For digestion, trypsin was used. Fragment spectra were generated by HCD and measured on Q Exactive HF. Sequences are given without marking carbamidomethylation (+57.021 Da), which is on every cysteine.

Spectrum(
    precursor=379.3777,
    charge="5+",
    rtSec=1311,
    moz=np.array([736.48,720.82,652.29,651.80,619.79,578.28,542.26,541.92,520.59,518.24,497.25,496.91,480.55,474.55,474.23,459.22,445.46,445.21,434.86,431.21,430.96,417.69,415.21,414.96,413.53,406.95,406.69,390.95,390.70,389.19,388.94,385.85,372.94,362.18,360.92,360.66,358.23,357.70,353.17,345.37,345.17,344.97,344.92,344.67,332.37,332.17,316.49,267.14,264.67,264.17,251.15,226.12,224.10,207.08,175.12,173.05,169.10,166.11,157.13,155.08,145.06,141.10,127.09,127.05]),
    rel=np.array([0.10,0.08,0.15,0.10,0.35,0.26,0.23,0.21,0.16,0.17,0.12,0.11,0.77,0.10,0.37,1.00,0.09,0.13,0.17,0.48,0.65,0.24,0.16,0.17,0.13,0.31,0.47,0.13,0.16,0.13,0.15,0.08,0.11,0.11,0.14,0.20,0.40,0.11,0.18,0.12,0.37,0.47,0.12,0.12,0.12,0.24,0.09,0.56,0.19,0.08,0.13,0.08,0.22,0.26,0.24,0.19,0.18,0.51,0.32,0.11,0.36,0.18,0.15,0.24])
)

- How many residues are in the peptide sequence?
  Number of residues: 17.

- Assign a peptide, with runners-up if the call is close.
  DGPAIHM(ox)AHLEGDSDRR
Reliability: 99%
Other contenders: none

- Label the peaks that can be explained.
  145.06 -> a2, 166.11 -> y2^2, 173.05 -> b2, 175.12 -> y1, 226.12 -> GPA internal, 267.14 -> y4^2, 316.49 -> y8^3, 344.97 -> y15^5, 345.17 -> y15^5 isotope, 345.37 -> y15^5 2nd isotope, 353.17 -> y6^2, 362.18 -> y9^3, 385.85 -> y10^3, 417.69 -> y7^2, 434.86 -> y11^3, 474.23 -> y8^2, 480.55 -> y12^3, 518.24 -> y13^3, 541.92 -> y14^3, 542.26 -> y14^3 isotope, 578.28 -> y10^2, 619.79 -> y11-CH4SO^2, 651.80 -> y11^2, 652.29 -> y11^2 isotope